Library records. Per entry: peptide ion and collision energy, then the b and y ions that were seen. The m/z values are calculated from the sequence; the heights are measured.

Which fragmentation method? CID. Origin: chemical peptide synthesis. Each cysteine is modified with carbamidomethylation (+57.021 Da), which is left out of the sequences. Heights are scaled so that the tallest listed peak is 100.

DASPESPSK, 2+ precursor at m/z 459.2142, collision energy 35
644.325;100 = y6+
731.357;39 = y7+
274.103;35 = b3+
274.140;35 = y5++
366.182;32 = y7++
418.230;25 = y4+
322.666;23 = y6++
187.071;23 = b2+
587.231;22 = b6+
331.198;20 = y3+
234.145;12 = y2+
147.113;9 = y1+
500.199;5 = b5+
684.284;5 = b7+
771.316;4 = b8+
802.394;1 = y8+

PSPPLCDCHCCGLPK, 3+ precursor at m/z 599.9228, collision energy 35
807.338;100 = y13++
516.215;15 = y8++
758.812;14 = y12++
850.854;10 = y14++
777.801;4 = b13++
767.339;3 = b7+
710.285;3 = y11++
185.092;3 = b2+
244.166;2 = y2+
574.302;2 = y5+
653.743;2 = y10++
826.328;2 = b14++
721.259;1 = b12++
436.199;1 = y7++
414.271;1 = y4+
734.332;1 = y6+
871.391;1 = y7+
492.282;1 = b5+
652.312;1 = b6+
357.250;1 = y3+
1031.422;1 = y8+
379.198;1 = b4+
1146.449;1 = y9+
692.749;1 = b11++
927.370;1 = b8+
179.128;1 = y3++
1064.429;1 = b9+
207.639;1 = y4++

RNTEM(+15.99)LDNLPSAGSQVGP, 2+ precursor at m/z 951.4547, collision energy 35
1103.515;100 = b9+
865.412;96 = b16++
799.394;94 = y9+
893.923;41 = b17++
876.388;26 = b7+
815.878;18 = b15++
1358.637;16 = b12+
990.431;12 = b8+
912.479;12 = y10+
761.361;11 = b6+
1026.521;9 = y11+
1287.600;7 = b11+
648.277;5 = b5+
702.342;5 = y8+
544.273;5 = y6+
615.310;5 = y7+
1200.568;4 = b10+
1630.749;4 = b15+
1141.548;4 = y12+
708.333;4 = b13++
1631.758;3 = y16+
1415.658;3 = b13+
501.242;3 = b4+
1502.690;3 = b14+
644.304;3 = b11++
1254.632;3 = y13+
400.219;2 = y4+
372.199;2 = b3+
487.251;2 = y5+
552.261;1 = b9++
1401.668;1 = y14+
1530.710;1 = y15+
1729.817;1 = b16+
272.160;1 = y3+
1786.839;1 = b17+
271.151;1 = b2+

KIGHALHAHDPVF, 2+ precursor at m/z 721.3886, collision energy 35
638.849;100 = b12++
1080.570;83 = b10+
362.207;24 = y3+
540.789;23 = b10++
965.543;18 = b9+
657.341;14 = y12++
757.447;10 = b7+
828.484;10 = b8+
822.389;9 = y7+
614.293;9 = y5+
685.330;8 = y6+
600.799;8 = y11++
620.388;8 = b6+
589.315;8 = b11++
477.234;7 = y4+
935.473;6 = y8+
1006.510;6 = y9+
1200.591;4 = y11+
436.267;3 = b4+
507.304;3 = b5+
483.275;3 = b9++
1143.569;2 = y10+
265.155;2 = y2+
379.227;2 = b7++
572.288;1 = y10++
1313.675;1 = y12+
299.208;1 = b3+
1177.623;1 = b11+
242.186;1 = b2+
1276.691;1 = b12+
343.169;1 = y6++
310.698;1 = b6++

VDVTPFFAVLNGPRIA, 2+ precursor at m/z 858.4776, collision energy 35
1301.736;100 = y12+
513.314;94 = y5+
740.441;52 = y7+
1204.684;51 = y11+
627.357;48 = y6+
1089.598;48 = b10+
976.514;44 = b9+
910.547;34 = y9+
456.293;32 = y4+
813.954;32 = b15++
839.510;30 = y8+
415.219;30 = b4+
806.408;24 = b7+
1057.615;20 = y10+
877.445;19 = b8+
757.412;19 = b14++
1203.641;17 = b11+
1260.662;13 = b12+
659.340;10 = b6+
1402.784;7 = y13+
314.171;6 = b3+
751.430;5 = y14++
808.943;3 = y15++
512.271;3 = b5+
529.311;2 = y10++
359.240;1 = y3+
602.846;1 = y11++
1513.816;1 = b14+
1501.853;1 = y14+
1357.715;1 = b13+
420.259;1 = y8++
1616.880;1 = y15+
1626.900;1 = b15+

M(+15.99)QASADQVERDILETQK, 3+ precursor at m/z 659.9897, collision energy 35
851.934;100 = y15++
852.399;100 = b15++
816.415;68 = y14++
772.899;13 = y13++
737.354;12 = b13++
737.381;12 = y12++
679.867;11 = y11++
618.346;8 = y5+
916.428;7 = b16++
276.101;6 = b2+
624.270;5 = b11++
347.138;5 = b3+
376.219;3 = y3+
501.783;2 = y8++
615.838;2 = y10++
566.304;2 = y9++
566.756;2 = b10++
620.234;2 = b6+
505.208;2 = b5+
505.262;2 = y4+
731.430;2 = y6+
801.875;2 = b14++
434.170;1 = b4+
846.457;1 = y7+
847.361;1 = b8+
748.293;1 = b7+
1002.558;1 = y8+
976.404;1 = b9+
275.171;1 = y2+
366.219;1 = y6++
1360.616;1 = b12+
1358.727;1 = y11+
1247.532;1 = b11+
1473.700;1 = b13+
1473.754;1 = y12+
1131.600;1 = y9+
1230.669;1 = y10+
1132.505;1 = b10+
1602.743;1 = b14+
1703.791;1 = b15+
253.134;1 = y4++

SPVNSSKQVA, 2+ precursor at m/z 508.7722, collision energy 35
464.248;100 = b9++
828.421;26 = b8+
733.384;15 = y7+
700.362;13 = b7+
414.714;10 = b8++
284.160;8 = b3+
485.235;8 = b5+
619.341;8 = y6+
398.203;6 = b4+
465.256;5 = y9++
532.309;5 = y5+
189.123;5 = y2+
416.730;4 = y8++
832.452;4 = y8+
445.277;3 = y4+
572.267;3 = b6+
185.092;2 = b2+
317.182;2 = y3+
927.489;1 = b9+
367.196;1 = y7++
310.174;1 = y6++

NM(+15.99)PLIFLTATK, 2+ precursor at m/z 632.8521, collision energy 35
1003.619;100 = y9+
262.086;21 = b2+
680.398;16 = y6+
502.313;12 = y9++
793.482;10 = y7+
845.459;7 = b7+
533.329;7 = y5+
585.307;6 = b5+
575.831;5 = y10++
946.507;3 = b8+
472.222;3 = b4+
420.245;3 = y4+
906.566;3 = y8+
319.198;2 = y3+
732.375;2 = b6+
1118.591;1 = b10+
397.245;1 = y7++
359.138;1 = b3+
248.160;1 = y2+
1017.544;1 = b9+
453.787;1 = y8++
267.168;1 = y5++
1150.654;1 = y10+

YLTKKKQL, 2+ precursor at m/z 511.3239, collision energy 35
745.493;100 = y6+
445.777;95 = b7++
373.250;82 = y6++
277.155;31 = b2+
429.792;29 = y7++
762.487;27 = b6+
388.255;22 = y3+
644.445;21 = y5+
378.202;20 = b3+
634.392;13 = b5+
260.160;8 = y2+
516.350;5 = y4+
858.577;5 = y7+
381.747;3 = b6++
506.297;2 = b4+
890.546;1 = b7+

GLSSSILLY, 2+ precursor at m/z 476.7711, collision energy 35
771.461;100 = b8+
182.081;78 = y1+
295.165;7 = y2+
432.209;7 = b5+
658.377;7 = b7+
408.249;4 = y3+
345.177;4 = b4+
171.113;4 = b2+
608.365;2 = y5+
545.293;1 = b6+
258.145;1 = b3+
695.397;1 = y6+
521.333;1 = y4+
782.429;1 = y7+
895.513;1 = y8+

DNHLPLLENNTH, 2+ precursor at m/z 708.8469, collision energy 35
937.474;100 = y8+
480.220;31 = b4+
367.136;25 = b3+
690.357;20 = b6+
651.333;12 = y11++
594.312;10 = y10++
1050.558;10 = y9+
614.253;7 = y5+
803.441;5 = b7+
1261.617;5 = b11+
727.337;5 = y6+
932.484;5 = b8+
485.210;4 = y4+
840.421;2 = y7+
577.273;2 = b5+
1160.569;2 = b10+
1046.526;1 = b9+
631.312;1 = b11++
580.788;1 = b10++
371.167;1 = y3+
257.124;1 = y2+
1187.617;1 = y10+
469.241;1 = y8++
402.224;1 = b7++
364.172;1 = y6++
230.077;1 = b2+

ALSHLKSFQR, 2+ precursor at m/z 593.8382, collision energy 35
665.373;100 = y5+
501.778;99 = y8++
537.278;70 = y4+
778.457;66 = y6+
458.262;55 = y7++
522.303;42 = b5+
409.219;18 = b4+
1002.548;16 = y8+
450.246;13 = y3+
915.516;10 = y7+
650.398;10 = b6+
558.320;9 = y9++
1012.557;8 = b9+
737.430;3 = b7+
303.178;3 = y2+
175.119;3 = y1+
884.499;2 = b8+
185.128;2 = b2+
506.782;2 = b9++
272.160;1 = b3+
389.732;1 = y6++
333.190;1 = y5++
369.219;1 = b7++
1115.632;1 = y9+

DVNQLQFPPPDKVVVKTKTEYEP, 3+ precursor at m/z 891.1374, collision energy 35
913.999;100 = y16++
987.533;68 = y17++
845.415;47 = b7+
1278.671;40 = b22++
1278.689;40 = y22++
1108.104;21 = y19++
867.409;18 = y7+
570.288;16 = b5+
1051.562;14 = y18++
816.946;12 = y14++
838.954;12 = b15++
698.347;11 = b6+
1172.133;11 = y20++
457.204;7 = b4+
995.504;7 = y8+
1132.618;6 = b20++
710.906;6 = y12++
789.420;6 = b14++
1094.573;6 = y9+
1136.573;6 = b10+
1214.150;5 = b21++
1193.641;5 = y10+
739.886;5 = b13++
1478.764;4 = b13+
1420.805;4 = y12+
1017.573;4 = b18++
1292.710;3 = y11+
498.256;2 = y8++
1379.695;2 = b12+
766.362;2 = y6+
953.525;2 = b17++
1229.155;2 = y21++
942.468;2 = b8+
1251.600;2 = b11+
597.324;2 = y10++
1039.521;1 = b9+
329.146;1 = b3+
537.219;1 = y4+
1535.832;1 = y13+
1676.901;1 = b15+
1068.097;1 = b19++
638.267;1 = y5+
434.208;1 = y7++
408.177;1 = y3+